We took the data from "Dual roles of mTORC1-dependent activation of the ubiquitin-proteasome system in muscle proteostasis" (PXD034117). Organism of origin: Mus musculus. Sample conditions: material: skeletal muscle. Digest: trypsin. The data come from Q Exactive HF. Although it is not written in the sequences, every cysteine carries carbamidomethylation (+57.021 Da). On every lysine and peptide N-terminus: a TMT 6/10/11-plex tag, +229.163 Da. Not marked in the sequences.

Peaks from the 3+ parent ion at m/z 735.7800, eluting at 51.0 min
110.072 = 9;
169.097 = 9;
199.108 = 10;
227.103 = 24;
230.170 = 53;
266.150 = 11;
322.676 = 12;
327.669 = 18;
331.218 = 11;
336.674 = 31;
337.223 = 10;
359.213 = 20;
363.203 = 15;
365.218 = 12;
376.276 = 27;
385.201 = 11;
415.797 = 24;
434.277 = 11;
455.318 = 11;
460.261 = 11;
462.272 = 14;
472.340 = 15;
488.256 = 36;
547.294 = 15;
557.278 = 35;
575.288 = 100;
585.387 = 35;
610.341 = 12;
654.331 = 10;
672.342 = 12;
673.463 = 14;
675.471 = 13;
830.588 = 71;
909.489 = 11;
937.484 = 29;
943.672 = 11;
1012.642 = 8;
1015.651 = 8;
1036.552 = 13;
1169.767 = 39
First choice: EESPPPAVPEIPKK
ID confidence: almost certain
Also possible: none close
Mods: only the fixed ones
Precursor mass error: +7.1 ppm
Explained intensity: 81%
Bond coverage: 9 of 13
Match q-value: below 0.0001
From protein: Titin (Ttn, A2ASS6)
Position in protein: 10279-10292
Protein's organism: Mus musculus
Precursor neutral mass: 2204.318 Da
Order not fixed by the main ion series: P5-A7, P9-E10, P12-K13
Annotation: int. PA (169.097) | int. PE-CO (199.108) | int. PE (227.103) | intact tag (230.170) | int. PPA (266.150) | a1 (331.218) | b1 (359.213) | int. PPPA (363.203) | int. PPAV (365.218) | y1 (376.276) | y3^2+ (415.797) | int. PK (455.318) | a2 (460.261) | int. PPPAV (462.272) | y4^2+ (472.340) | b2 (488.256) | a3 (547.294) | b3-H2O (557.278) | b3 (575.288) | y6^2+ (585.387) | b4-H2O (654.331) | b4 (672.342) | y3 (830.588) | a7 (909.489) | b7 (937.484) | y4 (943.672) | b8 (1036.552) | y6 (1169.767)